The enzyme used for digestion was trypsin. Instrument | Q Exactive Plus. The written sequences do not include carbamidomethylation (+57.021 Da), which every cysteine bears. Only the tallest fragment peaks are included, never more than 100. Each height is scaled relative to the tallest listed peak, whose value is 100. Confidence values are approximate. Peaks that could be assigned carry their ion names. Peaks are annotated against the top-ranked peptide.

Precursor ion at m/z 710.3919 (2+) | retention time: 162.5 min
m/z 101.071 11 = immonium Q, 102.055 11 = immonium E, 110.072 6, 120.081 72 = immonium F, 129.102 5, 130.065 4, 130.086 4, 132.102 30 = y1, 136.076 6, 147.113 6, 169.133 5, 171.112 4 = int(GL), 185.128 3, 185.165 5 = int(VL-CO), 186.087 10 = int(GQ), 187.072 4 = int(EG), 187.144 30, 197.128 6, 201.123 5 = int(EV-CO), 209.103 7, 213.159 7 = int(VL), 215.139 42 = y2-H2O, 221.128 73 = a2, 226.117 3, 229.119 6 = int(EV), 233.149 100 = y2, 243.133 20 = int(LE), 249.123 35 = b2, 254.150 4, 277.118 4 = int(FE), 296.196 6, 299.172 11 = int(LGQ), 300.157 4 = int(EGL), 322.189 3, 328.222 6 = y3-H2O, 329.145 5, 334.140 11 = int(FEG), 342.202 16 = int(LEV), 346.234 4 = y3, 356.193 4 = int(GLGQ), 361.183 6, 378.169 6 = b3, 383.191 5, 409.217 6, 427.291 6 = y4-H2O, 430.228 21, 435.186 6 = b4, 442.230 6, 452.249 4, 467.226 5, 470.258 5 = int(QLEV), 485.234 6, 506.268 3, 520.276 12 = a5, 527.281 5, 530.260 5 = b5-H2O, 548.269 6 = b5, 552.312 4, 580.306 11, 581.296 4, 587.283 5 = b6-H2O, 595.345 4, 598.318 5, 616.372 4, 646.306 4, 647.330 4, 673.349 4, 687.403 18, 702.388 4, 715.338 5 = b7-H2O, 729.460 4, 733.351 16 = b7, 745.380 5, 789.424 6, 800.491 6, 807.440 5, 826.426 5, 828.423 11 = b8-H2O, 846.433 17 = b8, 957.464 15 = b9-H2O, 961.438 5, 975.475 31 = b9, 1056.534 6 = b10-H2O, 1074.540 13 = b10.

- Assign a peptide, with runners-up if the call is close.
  {"TFEGLGQLEVLTL": 0.99}